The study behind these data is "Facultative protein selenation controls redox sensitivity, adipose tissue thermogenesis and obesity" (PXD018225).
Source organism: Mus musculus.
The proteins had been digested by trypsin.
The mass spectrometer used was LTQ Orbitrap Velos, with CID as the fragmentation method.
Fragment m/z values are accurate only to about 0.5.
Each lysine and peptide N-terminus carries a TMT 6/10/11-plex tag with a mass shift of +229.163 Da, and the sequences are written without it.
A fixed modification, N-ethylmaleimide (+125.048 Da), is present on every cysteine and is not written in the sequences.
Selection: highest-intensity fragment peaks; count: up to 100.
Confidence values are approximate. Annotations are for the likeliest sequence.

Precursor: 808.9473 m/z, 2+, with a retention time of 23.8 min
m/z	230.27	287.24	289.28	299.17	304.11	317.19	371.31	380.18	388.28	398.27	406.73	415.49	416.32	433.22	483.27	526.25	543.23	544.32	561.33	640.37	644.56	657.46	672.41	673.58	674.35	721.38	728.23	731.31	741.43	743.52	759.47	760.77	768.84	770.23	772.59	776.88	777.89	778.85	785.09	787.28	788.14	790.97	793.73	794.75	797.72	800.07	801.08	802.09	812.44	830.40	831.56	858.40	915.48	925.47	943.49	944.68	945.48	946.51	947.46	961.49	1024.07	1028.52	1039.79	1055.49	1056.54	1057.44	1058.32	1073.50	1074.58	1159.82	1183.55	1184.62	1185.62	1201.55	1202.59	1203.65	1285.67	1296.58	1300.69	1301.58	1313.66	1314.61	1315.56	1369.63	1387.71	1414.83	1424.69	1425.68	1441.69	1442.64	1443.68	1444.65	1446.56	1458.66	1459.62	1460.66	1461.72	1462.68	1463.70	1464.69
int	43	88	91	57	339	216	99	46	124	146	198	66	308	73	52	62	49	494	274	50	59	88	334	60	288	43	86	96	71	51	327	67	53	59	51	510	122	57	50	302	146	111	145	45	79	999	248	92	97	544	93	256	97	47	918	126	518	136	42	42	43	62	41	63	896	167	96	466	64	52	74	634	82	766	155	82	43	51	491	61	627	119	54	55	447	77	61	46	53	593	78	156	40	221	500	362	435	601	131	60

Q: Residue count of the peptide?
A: The peptide is 12 residues long.

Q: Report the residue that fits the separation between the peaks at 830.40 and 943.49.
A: Difference 113.09, in line with leucine or isoleucine (L/I) (residue mass 113.08).

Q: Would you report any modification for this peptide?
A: Negative.

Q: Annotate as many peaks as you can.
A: y2 304.11 | y3 433.22 | y4 561.33 | y5 674.35 | y6 787.28 | y7 858.40 | y8 945.48 | y9 1073.50 | y10 1201.55 | y11 1300.69 | b1 317.19 | b2 416.32 | b3 544.32 | b4 672.41 | b5 759.47 | b6 830.40 | b7 943.49 | b8 1056.54 | b9 1184.62 | b10 1313.66 | b11 1442.64 | y4-H2O 543.23 | y9-H2O 1055.49 | y10-H2O 1183.55 | b2-H2O 398.27 | b3-H2O 526.25 | b5-H2O 741.43 | b6-H2O 812.44 | b7-H2O 925.47 | b10-NH3 1296.58 | b11-H2O 1424.69 | a1 289.28 | a2 388.28 | a5 731.31 | a7 915.48 | a10 1285.67 | prec-H2O(2+) 800.07 | b4 iso1 673.58 | y6 iso1 788.14 | b6 iso1 831.56 | b7 iso1 944.68 | y8 iso1 946.51 | b8 iso1 1057.44 | y9 iso1 1074.58 | b9 iso1 1185.62 | y10 iso1 1202.59 | y11 iso1 1301.58 | b10 iso1 1314.61 | b11 iso1 1443.68

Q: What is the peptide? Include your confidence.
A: SVQQSALLQEER
How sure: 0.99

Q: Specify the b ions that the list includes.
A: b1, b2, b3, b4, b5, b6, b7, b8, b9, b10 and b11.

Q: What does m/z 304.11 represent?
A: The identity of the m/z 304.11 peak is y2: the last 2 residues (ER), charge 1+.

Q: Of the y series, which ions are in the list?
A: y2, y3, y4, y5, y6, y7, y8, y9, y10 and y11.

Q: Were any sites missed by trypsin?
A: No, none.